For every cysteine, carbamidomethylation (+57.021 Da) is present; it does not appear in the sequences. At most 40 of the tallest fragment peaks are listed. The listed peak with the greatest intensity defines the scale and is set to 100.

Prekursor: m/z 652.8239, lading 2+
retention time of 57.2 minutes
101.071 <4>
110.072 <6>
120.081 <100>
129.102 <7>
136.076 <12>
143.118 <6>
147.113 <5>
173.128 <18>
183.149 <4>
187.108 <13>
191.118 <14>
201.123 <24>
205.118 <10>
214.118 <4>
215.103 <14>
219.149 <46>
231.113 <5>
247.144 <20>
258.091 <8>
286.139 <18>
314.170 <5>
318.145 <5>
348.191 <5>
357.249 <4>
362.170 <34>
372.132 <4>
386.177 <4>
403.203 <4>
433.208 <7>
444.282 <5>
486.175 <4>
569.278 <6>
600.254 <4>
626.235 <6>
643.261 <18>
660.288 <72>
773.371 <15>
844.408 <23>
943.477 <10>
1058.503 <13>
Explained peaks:
403.203: y3
660.288: y5
773.371: y6
844.408: y7
943.477: y8
1058.503: y9
247.144: b2
362.170: b3
386.177: y3-17
643.261: y5-17
219.149: a2
187.108: internal VD-28
215.103: internal VD
258.091: internal PC
286.139: internal DVA
314.170: internal VDV
372.132: internal PCN
486.175: internal PCNN
120.081: immonium F
Interpretation: FVDVAIPCNNR
Confidence in the match: 99%
Runners-up: n/a
PTMs: only the fixed ones | Chemical formula: C56H89N17O17S | Calculated monoisotopic mass: 1303.6343 Da | Matched intensity: 73% | Neutral mass: 1303.633 Da | Peptide ends: one end was not made by the enzyme | Residues the ladder does not order: F1-V2, P7-C8, N9-R11

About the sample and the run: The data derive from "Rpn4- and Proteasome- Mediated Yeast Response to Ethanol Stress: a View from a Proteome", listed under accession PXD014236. organism=Saccharomyces cerevisiae. Conditions of this sample: medium: YPD. The protease used was trypsin. The data come from Q Exactive HF.